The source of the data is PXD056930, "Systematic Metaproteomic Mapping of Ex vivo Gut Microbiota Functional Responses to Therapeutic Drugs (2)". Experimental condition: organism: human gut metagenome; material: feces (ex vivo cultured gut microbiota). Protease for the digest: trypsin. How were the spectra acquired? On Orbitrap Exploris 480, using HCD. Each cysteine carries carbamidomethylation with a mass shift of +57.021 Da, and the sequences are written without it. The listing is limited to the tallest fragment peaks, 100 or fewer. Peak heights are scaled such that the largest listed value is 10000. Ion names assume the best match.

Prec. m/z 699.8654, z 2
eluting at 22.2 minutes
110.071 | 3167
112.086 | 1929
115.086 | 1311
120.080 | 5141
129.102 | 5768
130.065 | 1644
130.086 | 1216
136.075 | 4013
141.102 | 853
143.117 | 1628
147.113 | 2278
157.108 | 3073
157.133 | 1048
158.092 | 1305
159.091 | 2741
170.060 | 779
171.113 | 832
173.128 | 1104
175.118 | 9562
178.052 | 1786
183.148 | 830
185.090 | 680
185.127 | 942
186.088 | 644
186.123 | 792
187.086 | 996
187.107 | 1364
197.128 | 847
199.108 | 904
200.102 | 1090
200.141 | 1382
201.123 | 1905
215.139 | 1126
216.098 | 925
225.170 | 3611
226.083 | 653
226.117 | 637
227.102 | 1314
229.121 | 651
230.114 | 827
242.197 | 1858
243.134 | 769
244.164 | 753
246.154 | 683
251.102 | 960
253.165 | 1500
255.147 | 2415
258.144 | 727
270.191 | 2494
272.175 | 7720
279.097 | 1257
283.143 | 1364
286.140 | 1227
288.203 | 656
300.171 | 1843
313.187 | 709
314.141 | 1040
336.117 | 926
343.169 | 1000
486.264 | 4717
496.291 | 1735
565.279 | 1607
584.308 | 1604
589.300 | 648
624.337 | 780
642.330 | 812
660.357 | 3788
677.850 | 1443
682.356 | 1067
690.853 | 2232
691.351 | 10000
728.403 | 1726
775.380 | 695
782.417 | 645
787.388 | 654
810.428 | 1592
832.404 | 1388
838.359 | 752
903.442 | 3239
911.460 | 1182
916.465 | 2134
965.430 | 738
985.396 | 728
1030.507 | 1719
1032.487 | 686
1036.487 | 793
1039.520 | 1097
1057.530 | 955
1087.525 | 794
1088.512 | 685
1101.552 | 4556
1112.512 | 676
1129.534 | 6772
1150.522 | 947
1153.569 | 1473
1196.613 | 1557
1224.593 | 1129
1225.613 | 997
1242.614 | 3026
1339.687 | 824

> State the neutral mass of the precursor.
1397.716 Da, which is the difference m/z − 1.00728 multiplied by 2.

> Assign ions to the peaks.
y1 = 175.118 | y2 = 246.154 | y5 = 589.300 | y6 = 775.380 | y7 = 832.404 | y8 = 903.442 | y9 = 1032.487 | y10 = 1129.534 | y10^2 = 565.279 | y11 = 1242.614 | b2 = 270.191 | b4 = 496.291 | b6 = 624.337 | b7 = 810.428 | b8 = 911.460 | b9 = 1039.520 | b10 = 1153.569 | b11 = 1224.593 | y1-H2O = 157.108 | y1-NH3 = 158.092 | y3-NH3 = 343.169 | y10-NH3 = 1112.512 | y11-NH3 = 1225.613 | b2-NH3 = 253.165 | a2 = 242.197 | a11 = 1196.613 | prec-H2O^2 = 690.853 | prec-NH3^2 = 691.351 | imm. R-NH3 = 112.086 | imm. W = 159.091

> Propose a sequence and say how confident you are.
RLPEAGWTQNAR - almost certain, 99%

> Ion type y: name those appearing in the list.
y1, y2, y5, y6, y7, y8, y9, y10 and y11.

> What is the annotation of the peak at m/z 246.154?
m/z 246.154, ion y2, the last 2 residues (AR), charge 1+.